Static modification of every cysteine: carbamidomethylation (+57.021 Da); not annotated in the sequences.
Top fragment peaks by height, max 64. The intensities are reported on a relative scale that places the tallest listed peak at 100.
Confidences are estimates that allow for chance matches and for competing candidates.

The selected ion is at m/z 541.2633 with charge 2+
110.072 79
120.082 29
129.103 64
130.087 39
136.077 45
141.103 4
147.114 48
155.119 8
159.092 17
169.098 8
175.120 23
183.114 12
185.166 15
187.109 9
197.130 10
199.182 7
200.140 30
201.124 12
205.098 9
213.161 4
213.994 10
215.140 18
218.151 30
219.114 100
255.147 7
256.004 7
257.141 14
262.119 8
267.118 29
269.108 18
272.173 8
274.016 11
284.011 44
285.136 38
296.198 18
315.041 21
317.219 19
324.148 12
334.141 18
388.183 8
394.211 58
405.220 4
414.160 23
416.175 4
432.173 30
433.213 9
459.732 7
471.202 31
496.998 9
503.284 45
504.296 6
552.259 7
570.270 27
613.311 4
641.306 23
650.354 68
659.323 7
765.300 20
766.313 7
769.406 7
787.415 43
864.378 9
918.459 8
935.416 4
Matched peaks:
ion	m/z
y1 +K	147.114
y2 +A	218.151
y3 +V	317.219
y5 +GE	503.284
y6 +F	650.354
y7 +H	787.415
y7++	394.211
y8 +M	918.459
y8++	459.732
b3 +YMH	432.173
b6 +FGE	765.300
b7 +V	864.378
b8 +A	935.416
y1-H2O	129.103
y1-NH3	130.087
y2-H2O	200.140
y2-NH3	201.124
y7-H2O	769.406
b3-H2O	414.160
a2	267.118
internal FG	205.098
internal HF-CO	257.141
internal MH	269.108
internal HF	285.136
internal FGE	334.141
internal MHF	416.175
internal FGEV	433.213
internal HFGE	471.202
H immonium	110.072
F immonium	120.082
Y immonium	136.077
Putative peptide: YMHFGEVAK
Reliability: confident, 99%
Modified residues: none
Theoretical neutral mass: 1080.5063 Da
Protein match: Kelch-like ECH-associated protein 1 (KEAP1, Q14145)
Neutral mass: 1080.512 Da
Order not shown by the fragments: G5-E6

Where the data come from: Organism(s): Homo sapiens. Fragmentation type: HCD.